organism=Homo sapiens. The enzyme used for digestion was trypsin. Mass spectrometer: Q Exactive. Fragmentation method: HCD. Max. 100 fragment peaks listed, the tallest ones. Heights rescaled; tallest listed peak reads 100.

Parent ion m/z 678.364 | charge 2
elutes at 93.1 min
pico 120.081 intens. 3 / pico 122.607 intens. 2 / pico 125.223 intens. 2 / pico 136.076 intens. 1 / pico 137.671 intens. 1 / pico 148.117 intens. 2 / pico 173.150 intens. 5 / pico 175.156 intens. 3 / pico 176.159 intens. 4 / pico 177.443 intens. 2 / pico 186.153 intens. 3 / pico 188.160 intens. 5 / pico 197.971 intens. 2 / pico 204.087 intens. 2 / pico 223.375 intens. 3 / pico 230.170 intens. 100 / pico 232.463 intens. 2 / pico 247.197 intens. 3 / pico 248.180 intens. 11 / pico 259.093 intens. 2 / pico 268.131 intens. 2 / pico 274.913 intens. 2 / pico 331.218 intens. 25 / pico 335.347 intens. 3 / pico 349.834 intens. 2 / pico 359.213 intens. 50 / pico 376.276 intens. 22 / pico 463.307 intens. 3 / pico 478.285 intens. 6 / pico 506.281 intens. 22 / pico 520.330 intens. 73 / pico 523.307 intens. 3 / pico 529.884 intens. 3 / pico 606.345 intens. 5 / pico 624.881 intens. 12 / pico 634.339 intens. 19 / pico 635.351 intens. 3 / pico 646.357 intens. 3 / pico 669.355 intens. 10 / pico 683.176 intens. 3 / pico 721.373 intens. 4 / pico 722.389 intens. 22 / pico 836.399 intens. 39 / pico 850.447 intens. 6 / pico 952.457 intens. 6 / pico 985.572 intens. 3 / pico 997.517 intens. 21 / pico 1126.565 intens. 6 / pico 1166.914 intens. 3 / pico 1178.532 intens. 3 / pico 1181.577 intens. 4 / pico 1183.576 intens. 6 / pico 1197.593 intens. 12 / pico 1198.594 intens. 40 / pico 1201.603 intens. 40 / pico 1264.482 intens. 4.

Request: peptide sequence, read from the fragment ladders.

Taking the precursor at m/z 678.364 with its charge of 2+, we get a neutral mass of 1354.713 Da.

The y ions, taken from the C-terminus, build up from water plus a proton (19.018):
y1 376.276: +357.258 = K(+229.16)
y2 463.307: +87.031 = S
y3 520.330: +57.023 = G
y4 635.351: +115.021 = D
y5 722.389: +87.038 = S
y6 850.447: +128.058 = Q
y7 997.517: +147.070 = F
Delta mass, final y ion to intact peptide (MH+): 358.20 = E with the terminal +229.16

b-ion ladder, read starting at the N-terminus, from a single proton (1.007):
b1 359.213: +358.206 = E with the terminal +229.16
b2 506.281: +147.068 = F
b3 634.339: +128.058 = Q
b4 721.373: +87.034 = S
b5 836.399: +115.026 = D
Last b ion to MH+ minus water: 501.31 = a stretch of undetermined residues

The match is [TMT6plex]-EFQSDGSK[TMT6plex] (calculated mass 1354.713 Da).

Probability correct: 0.99
Peak identities: immonium F 120.081, whole tag 230.170, a_1+ 331.218, b_1+ 359.213, y_1+ 376.276, y_2+ 463.307, a_2+ 478.285, b_2+ 506.281, y_3+ 520.330, a_3+ 606.345, b_3+ 634.339, y_4+ 635.351, prec-H2O++ 669.355, b_4+ 721.373, y_5+ 722.389, b_5+ 836.399, y_6+ 850.447, y_7+ 997.517